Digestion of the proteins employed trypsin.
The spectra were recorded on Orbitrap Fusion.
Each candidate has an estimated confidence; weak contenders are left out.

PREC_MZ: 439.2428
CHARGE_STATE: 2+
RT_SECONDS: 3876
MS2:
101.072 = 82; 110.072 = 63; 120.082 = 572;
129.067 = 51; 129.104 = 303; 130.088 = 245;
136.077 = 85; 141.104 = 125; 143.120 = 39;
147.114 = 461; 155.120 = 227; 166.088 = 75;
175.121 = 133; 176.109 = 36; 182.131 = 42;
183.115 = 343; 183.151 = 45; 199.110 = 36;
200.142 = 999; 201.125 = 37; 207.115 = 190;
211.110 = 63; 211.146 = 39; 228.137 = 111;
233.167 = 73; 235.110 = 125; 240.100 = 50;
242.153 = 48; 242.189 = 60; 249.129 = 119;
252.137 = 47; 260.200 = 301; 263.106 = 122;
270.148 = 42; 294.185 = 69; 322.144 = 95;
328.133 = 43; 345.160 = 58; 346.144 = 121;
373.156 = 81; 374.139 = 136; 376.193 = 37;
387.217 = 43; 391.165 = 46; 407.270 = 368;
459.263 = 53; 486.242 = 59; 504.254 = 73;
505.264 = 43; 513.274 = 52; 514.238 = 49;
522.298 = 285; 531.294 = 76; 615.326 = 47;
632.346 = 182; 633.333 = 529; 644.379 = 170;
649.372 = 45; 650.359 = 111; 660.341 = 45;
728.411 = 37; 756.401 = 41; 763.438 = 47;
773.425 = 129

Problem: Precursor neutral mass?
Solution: 876.471 Da; that is (m/z − 1.00728) times 2.

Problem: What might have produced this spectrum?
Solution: NLQS(fo)FLK (90%)

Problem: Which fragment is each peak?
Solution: imm Q at 101.072, imm F at 120.082, y1-H2O at 129.104, y1-NH3 at 130.088, y1 at 147.114, a2 at 200.142, b2-NH3 at 211.110, b2 at 228.137, int S(fo)F-CO at 235.110, int LQ at 242.153, y2-H2O at 242.189, y2 at 260.200, int S(fo)F at 263.106, int QS(fo)F-H2O at 373.156, int S(fo)FL at 376.193, int QS(fo)F at 391.165, y3 at 407.270, int LQS(fo)F at 504.254, y4 at 522.298, y5-H2O at 632.346, y5-NH3 at 633.333, y5 at 650.359, y6 at 763.438

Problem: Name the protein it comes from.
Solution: Collagen alpha-5(VI) chain (A0A8D0MQE5), residues 275 to 281; it is shared, with other genes numbering 3.

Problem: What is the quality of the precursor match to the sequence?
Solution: Calc. m/z 439.2425, error +0.6 ppm.

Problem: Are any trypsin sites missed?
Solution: Missed cleavages: none.